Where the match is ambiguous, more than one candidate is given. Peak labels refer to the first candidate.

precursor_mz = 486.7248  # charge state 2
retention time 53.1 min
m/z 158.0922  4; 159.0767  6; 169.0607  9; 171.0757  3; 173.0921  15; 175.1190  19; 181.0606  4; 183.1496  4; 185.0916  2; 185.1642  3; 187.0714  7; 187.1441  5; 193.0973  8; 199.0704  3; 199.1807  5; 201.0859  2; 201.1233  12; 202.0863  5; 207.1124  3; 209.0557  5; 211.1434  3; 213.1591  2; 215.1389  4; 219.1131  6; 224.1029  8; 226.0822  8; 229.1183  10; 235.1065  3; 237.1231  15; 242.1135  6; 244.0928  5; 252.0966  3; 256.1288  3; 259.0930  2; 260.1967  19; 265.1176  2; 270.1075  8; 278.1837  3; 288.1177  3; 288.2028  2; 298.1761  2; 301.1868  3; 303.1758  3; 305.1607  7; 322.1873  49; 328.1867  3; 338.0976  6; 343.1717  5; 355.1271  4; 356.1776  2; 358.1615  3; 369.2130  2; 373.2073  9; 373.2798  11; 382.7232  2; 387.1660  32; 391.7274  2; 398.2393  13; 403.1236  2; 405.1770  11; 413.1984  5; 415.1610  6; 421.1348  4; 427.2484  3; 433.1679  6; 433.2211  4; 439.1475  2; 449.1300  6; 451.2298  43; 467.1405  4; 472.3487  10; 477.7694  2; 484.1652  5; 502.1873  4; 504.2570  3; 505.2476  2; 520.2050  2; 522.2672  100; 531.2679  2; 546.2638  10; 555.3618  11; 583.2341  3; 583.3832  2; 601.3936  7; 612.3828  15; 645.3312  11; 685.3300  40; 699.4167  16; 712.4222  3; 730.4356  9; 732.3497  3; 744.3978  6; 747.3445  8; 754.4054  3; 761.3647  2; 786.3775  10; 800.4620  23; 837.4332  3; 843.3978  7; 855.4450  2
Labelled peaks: y1 = 175.1190 | y2 = 322.1873 | y3 = 451.2298 | y4 = 522.2672 | y5 = 685.3300 | y5++ = 343.1717 | y6 = 786.3775 | y7 = 843.3978 | b2 = 187.0714 | b3 = 288.1177 | y1-NH3 = 158.0922 | y2-NH3 = 305.1607 | y3-H2O = 433.2211 | y4-H2O = 504.2570 | y7-H2O++ = 413.1984 | b2-H2O = 169.0607 | b3-H2O = 270.1075 | b4-H2O = 433.1679 | a2 = 159.0767 | AE-CO internal = 173.0921 | AE internal = 201.0859 | YA-CO internal = 207.1124 | YA internal = 235.1065 | TY-CO internal = 237.1231 | TY internal = 265.1176
Candidates, best first:
* EGTYAEFR - very strong, 99%
Chemical formula: C43H61N11O15
Calculated monoisotopic mass: 971.4349 Da
Explained intensity: 46%
Organism: Aquifex aeolicus
Order not fixed by the main ion series: none

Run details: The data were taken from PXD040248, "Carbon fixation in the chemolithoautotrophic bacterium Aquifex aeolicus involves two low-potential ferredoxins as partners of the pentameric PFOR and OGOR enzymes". Sample from Aquifex aeolicus. The sample: strain: VF5; material: cells; medium: SME mineral medium with thiosulfate under H2/CO2; time: late exponential phase; extract: total protein extract (5% SDS), S-Trap digestion. Proteolysis was carried out with trypsin. Fragmentation: HCD; instrument: Q Exactive.